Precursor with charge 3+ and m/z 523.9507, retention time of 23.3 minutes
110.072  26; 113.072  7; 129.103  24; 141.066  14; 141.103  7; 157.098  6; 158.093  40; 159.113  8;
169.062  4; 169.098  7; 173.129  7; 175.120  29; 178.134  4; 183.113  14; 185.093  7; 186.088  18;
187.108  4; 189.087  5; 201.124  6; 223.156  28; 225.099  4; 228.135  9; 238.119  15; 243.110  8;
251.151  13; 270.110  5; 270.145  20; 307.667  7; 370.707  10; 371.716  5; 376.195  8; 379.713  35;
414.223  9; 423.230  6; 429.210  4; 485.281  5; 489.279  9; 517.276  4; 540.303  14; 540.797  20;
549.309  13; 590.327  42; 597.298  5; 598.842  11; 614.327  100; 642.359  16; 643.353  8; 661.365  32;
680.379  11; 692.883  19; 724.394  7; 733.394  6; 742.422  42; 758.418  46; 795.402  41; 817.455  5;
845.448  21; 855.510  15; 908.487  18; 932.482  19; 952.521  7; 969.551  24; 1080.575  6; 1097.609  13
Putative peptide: NATSVQNIKPQVDR (near certain, 99%)
Monoisotopic mass: 1568.8271 Da; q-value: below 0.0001; Taxon: Gibberella zeae; Neutral mass: 1568.830 Da; Residues the ladder does not order: N1-A2, Q11-D13
Peaks accounted for: 158.093 a2, 159.113 int. SV-28, 169.062 b2-17, 169.098 int. SV-18, 175.120 y1, 186.088 b2, 187.108 int. SV, 189.087 int. TS, 228.135 int. VQ, 243.110 int. QN, 270.110 b3-17, 307.667 y5(2+), 371.716 y6(2+), 429.210 int. SVQN, 485.281 y8(2+), 517.276 y4, 540.303 y9-18(2+), 540.797 y9-17(2+), 549.309 y9(2+), 590.327 y10-17(2+), 597.298 y5-17, 598.842 y10(2+), 614.327 y5, 642.359 y11(2+), 692.883 y12(2+), 742.422 y6, 855.510 y7, 952.521 y8-17, 969.551 y8, 1080.575 y9-17, 1097.609 y9
Apparently also in the isolation window: LSSPATLNSR (2+), giving 201.124 b2, 376.195 y3, 489.279 y4, 661.365 y6, 758.418 y7, 845.448 y8, 932.482 y9

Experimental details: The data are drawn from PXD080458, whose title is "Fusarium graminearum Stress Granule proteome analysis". The sample comes from Fusarium graminearum. Experimental condition: extract: stress granule-enriched fraction. Proteolysis: trypsin. Spectrometer: Q Exactive.